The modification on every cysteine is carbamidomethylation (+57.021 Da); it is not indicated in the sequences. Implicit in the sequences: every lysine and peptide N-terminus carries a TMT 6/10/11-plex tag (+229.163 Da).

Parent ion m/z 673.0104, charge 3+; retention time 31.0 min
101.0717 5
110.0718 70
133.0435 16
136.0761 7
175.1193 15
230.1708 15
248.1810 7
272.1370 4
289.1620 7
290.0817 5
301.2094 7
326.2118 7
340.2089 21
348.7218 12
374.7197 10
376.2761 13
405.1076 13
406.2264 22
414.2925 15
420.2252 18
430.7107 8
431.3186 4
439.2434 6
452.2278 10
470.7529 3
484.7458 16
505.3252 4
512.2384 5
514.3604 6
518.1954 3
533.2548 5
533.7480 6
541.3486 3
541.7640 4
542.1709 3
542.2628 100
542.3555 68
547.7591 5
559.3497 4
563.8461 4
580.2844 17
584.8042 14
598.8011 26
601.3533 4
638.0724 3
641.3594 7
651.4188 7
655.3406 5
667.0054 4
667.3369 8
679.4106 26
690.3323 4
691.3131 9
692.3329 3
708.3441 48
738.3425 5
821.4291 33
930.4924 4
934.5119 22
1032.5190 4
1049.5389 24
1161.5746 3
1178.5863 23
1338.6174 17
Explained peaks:
101.07: Imm-Q
110.07: Imm-H
133.04: Imm-C(cam)
136.08: Imm-Y
175.12: y1
230.17: tag ion
272.14: y2-NH3
289.16: y2
290.08: CE internal
301.21: b1
340.21: b4++
405.11: CED internal
414.29: b2
420.23: b5++
452.23: y3
484.75: b6++
514.36: a3
518.20: CEDL internal
533.25: b7-H2O++
533.75: b7-NH3++
542.17: HCED internal
542.26: b7++
542.36: b3
580.28: y4
598.80: b8++
651.42: a4
655.34: b9++
667.01: prec-H2O+++
667.34: prec-NH3+++
679.41: b4
691.31: y5-NH3
708.34: y5
738.34: y11++
821.43: y6
934.51: y7
1032.52: y8-NH3
1049.54: y8
1178.59: y9
1338.62: y10
Proposed peptides:
#1 ALQHCEDLIQQYNR	99%
Monoisotopic mass: 2016.0050 Da
Matched intensity: 81%
Cleavages seen: 13 of 13
Protein: Wings apart-like protein homolog (Wapl, D4ADT3)
Residues: 895-908
Species: Rattus norvegicus
Order not fixed by the main ion series: none

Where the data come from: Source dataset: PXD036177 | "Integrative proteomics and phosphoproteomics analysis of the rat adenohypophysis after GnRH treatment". The material is from Rattus norvegicus. Experimental condition: material: adenohypophysis; multiplexed conditions: negative control and GnRH (gonadorelin) treated. Peptides were produced with trypsin as the protease. How were the spectra acquired? On Q Exactive HF, using HCD.